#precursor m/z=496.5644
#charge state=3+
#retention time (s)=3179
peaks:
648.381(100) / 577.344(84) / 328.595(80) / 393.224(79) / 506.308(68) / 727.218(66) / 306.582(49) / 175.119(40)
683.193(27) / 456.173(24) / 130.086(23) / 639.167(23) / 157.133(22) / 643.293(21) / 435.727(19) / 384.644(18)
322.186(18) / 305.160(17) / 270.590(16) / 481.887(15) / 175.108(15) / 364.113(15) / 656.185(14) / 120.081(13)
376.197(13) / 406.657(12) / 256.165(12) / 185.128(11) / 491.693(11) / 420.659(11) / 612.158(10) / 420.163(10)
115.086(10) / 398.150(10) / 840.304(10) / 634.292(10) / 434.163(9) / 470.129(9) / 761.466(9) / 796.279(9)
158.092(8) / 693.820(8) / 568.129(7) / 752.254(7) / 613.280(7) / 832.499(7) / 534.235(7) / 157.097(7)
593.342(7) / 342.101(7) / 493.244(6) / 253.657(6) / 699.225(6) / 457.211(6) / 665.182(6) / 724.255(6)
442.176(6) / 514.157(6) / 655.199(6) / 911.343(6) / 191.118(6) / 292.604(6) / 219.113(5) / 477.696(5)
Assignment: TTGNEDAIAALAFR with a calcium ion in place of two protons (+37.947 Da); the site is not settled (90%)
Peak annotations: 175.119 y1; 322.186 y2; 393.224 y3; 506.308 y4; 253.657 y4(2+); 577.344 y5; 648.381 y6; 761.466 y7; 832.499 y8; 493.244 y9(2+); 643.293 y12(2+); 693.820 y13(2+); 656.185 b6; 727.218 b7; 840.304 b8; 911.343 b9; 158.092 y1-17; 305.160 y2-17; 376.197 y3-17; 634.292 y12-18(2+); 175.108 a2; 699.225 a7; 157.133 internal AI-28; 185.128 internal AI; 191.118 internal AF-28; 219.113 internal AF; 256.165 internal AIA; 120.081 imm(F)

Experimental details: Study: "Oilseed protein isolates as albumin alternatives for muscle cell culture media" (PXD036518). Experimental condition: organism: Brassica napus; material: rapeseed protein isolate; extract: alkaline extraction, acid precipitation, soluble at pH 7.2, ultrafiltration 3 kDa. Protease for the digest: trypsin. Instrument = Orbitrap Exploris 480; fragmentation = HCD.